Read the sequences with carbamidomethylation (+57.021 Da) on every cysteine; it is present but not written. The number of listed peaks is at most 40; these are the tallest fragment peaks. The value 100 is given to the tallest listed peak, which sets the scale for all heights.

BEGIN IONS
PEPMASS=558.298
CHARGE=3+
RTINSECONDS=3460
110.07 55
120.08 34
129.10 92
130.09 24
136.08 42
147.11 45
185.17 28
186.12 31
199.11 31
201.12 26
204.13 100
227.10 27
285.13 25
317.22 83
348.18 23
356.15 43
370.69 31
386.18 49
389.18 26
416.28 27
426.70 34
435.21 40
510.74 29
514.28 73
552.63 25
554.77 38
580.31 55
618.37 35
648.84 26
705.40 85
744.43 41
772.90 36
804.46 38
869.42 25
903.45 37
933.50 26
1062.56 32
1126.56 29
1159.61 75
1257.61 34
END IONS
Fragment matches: 147.11 -> y1, 204.13 -> y2, 317.22 -> y3, 416.28 -> y4, 618.37 -> y6, 705.40 -> y7, 804.46 -> y8, 933.50 -> y9, 1062.56 -> y10, 1159.61 -> y11, 580.31 -> y11^2+, 648.84 -> y12^2+, 772.90 -> y14^2+, 514.28 -> b4, 370.69 -> b6^2+, 869.42 -> b7, 435.21 -> b7^2+, 1126.56 -> b10, 1257.61 -> b11, 129.10 -> y1-18, 130.09 -> y1-17, 186.12 -> y2-18, 426.70 -> b7-17^2+, 554.77 -> b10-18^2+, 552.63 -> precursor-17^3+, 199.11 -> internal PE-28, 227.10 -> internal PE, 285.13 -> internal FH, 356.15 -> internal PEE, 386.18 -> internal TFH, 389.18 -> internal VSAM, 110.07 -> imm. H, 120.08 -> imm. F
Candidate peptides:
1. KTFHPEEVSAMVLGK - confident
Mods: none
Elemental formula: C75H121N19O22S
Calculated monoisotopic mass: 1671.8654 Da
Organism: Toxoplasma gondii
Order not fixed by the main ion series: T2-F3

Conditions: Taxonomy: Toxoplasma gondii ME49. The sample: strain: ME49; extract: in-gel tryptic digest. Peptides were generated by digestion with trypsin. Run on Orbitrap Eclipse.